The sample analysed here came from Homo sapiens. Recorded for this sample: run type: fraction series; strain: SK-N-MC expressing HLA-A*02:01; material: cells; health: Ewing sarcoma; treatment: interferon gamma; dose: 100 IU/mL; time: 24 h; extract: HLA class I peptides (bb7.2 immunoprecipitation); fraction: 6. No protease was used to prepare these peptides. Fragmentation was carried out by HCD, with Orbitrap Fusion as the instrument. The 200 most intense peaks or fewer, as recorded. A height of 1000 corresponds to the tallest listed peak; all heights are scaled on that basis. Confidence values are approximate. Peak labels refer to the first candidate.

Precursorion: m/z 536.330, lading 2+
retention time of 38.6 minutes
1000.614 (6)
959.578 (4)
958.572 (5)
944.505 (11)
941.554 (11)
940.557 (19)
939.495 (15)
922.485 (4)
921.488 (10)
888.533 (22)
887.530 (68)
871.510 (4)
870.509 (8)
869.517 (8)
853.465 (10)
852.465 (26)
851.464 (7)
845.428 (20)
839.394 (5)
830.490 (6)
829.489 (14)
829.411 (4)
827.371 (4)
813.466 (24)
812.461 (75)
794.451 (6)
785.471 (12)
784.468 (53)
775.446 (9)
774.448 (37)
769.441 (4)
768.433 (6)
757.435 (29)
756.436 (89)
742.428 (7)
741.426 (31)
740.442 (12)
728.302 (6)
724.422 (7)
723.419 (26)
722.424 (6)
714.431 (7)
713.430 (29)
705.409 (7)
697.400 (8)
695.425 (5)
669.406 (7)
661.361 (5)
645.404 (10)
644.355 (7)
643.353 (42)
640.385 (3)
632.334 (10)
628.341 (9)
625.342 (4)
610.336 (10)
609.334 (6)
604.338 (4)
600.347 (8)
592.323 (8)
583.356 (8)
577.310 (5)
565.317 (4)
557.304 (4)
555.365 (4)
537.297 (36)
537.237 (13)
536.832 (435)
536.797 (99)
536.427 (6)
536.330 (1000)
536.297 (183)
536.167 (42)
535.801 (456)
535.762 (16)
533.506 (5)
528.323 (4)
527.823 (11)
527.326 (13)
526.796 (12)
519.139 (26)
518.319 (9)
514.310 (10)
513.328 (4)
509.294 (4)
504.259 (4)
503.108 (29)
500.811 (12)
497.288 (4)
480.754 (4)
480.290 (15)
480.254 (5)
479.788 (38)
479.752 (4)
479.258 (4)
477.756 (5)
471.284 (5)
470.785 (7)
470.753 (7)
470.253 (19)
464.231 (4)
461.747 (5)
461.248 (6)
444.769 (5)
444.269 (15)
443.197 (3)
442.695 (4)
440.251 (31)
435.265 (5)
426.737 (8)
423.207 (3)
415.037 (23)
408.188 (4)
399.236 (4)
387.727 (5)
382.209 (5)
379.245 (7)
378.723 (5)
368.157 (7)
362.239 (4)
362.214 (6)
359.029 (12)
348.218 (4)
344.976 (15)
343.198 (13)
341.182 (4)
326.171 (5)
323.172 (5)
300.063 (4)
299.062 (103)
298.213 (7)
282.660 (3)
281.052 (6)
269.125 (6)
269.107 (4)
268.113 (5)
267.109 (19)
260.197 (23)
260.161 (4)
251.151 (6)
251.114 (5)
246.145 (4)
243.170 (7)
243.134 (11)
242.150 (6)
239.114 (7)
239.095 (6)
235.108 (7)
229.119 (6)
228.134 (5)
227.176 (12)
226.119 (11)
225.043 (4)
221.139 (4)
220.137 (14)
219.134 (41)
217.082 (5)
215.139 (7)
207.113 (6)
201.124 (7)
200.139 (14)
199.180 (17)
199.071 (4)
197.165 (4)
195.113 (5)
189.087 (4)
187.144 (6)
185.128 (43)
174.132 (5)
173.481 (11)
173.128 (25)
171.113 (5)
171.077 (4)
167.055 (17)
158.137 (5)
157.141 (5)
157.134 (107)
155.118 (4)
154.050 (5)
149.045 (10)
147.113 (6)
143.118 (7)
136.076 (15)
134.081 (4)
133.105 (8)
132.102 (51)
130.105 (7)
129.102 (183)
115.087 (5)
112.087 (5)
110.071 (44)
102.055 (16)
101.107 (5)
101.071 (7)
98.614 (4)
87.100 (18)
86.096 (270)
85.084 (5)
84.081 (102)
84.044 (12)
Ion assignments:
132.102  y1 +L
260.197  y2 +K
645.404  y6
774.448  y7 +E
387.727  y7++
887.530  y8 +I
444.269  y8++
1000.614  y9 +L
500.811  y9++
185.128  b2 +AL
298.213  b3 +I
583.356  b5 +ER
741.426  b7 +GT
812.461  b8 +A
940.557  b9 +K
470.785  b9++
243.170  y2-NH3
756.436  y7-H2O
378.723  y7-H2O++
869.517  y8-H2O
870.509  y8-NH3
435.265  y8-H2O++
723.419  b7-H2O
362.214  b7-H2O++
794.451  b8-H2O
157.134  a2
713.430  a7
784.468  a8
527.326  p-H2O++
536.330  p++
199.180  internal LI-CO
200.139  internal AK
215.139  internal IE-CO
227.176  internal LI
243.134  internal IE
399.236  internal IER
84.044  Imm-E-H2O
84.081  Imm-K-NH3
86.096  Imm-L/I
101.107  Imm-K
102.055  Imm-E
112.087  Imm-R-NH3
85.084  Imm-K-NH3 isotope
87.100  Imm-L/I isotope
133.105  y1 isotope
158.137  a2 isotope
444.769  y8++ isotope
471.284  b9++ isotope
527.823  p-H2O++ isotope
528.323  p-H2O++ 2nd isotope
536.832  p++ isotope
714.431  a7 isotope
724.422  b7-H2O isotope
742.428  b7 isotope
757.435  y7-H2O isotope
775.446  y7 isotope
785.471  a8 isotope
813.466  b8 isotope
871.510  y8-NH3 isotope
888.533  y8 isotope
941.554  b9 isotope
Best match: ALIERGTAKL (99%)
Formula: C47H86N14O14
Bonds covered: 8 of 9
Species: Homo sapiens
Observed mass: 1070.645 Da
Another precursor seems to contribute: KIHETIESI (2+), giving y2 219.134, b3 379.245, b5 609.334, b6 722.424, b7 851.464